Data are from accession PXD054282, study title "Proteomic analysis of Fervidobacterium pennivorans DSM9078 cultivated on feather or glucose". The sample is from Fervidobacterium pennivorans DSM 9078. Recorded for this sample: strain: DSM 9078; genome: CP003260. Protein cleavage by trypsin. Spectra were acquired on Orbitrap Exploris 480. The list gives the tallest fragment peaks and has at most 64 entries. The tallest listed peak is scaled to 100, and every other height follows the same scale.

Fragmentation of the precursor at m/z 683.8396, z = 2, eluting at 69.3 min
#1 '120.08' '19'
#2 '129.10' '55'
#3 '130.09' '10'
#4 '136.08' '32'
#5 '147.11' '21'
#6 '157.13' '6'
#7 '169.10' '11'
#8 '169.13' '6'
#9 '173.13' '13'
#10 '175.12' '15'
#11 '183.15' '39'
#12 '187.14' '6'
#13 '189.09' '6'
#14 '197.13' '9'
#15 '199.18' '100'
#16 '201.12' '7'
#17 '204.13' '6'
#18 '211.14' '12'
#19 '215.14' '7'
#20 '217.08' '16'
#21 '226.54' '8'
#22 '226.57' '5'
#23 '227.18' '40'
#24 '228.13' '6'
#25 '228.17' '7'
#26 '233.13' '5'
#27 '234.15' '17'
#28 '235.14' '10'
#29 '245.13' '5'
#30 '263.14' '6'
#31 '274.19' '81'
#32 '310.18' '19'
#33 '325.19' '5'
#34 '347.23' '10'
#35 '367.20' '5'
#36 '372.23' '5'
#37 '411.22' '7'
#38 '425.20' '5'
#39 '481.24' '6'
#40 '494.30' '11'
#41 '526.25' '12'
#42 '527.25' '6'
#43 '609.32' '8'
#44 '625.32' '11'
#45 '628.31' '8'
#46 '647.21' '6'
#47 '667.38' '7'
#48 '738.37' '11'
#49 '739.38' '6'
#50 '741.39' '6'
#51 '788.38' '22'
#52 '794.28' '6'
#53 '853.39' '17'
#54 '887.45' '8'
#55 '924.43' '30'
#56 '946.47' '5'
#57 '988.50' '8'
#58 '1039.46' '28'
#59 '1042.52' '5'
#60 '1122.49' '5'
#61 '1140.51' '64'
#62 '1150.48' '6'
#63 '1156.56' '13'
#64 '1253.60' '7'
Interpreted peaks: immonium F 120.08; y1-H2O 129.10; y1-NH3 130.09; y1 147.11; int LS-CO 173.13; int LT-CO 187.14; int TD-CO 189.09; int LT-H2O 197.13; a2 199.18; int LS 201.12; int LT 215.14; int TD 217.08; b2 227.18; y2 234.15; y3 347.23; y4 494.30; y5 609.32; y6 738.37; y7 853.39; y8 924.43; y9 1039.46; y10-H2O 1122.49; y10 1140.51; y11 1253.60
Peptide candidates: {"LLTDADEDFLSK": "99%"}
Calculated mass: 1365.6664 Da; Backbone bonds with an ion: 11 of 11; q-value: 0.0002; Species: Fervidobacterium pennivorans; Measured neutral mass: 1365.665 Da; Residues whose order the peaks leave open: none
Probably mixed in: VKAPYDGAGSLTVYVTDYK/3 at m/z 683.02, with b2 228.17; y2 310.18; y4 526.25; y5 625.32; y6 788.38; y7 887.45; b10 946.47; y8 988.50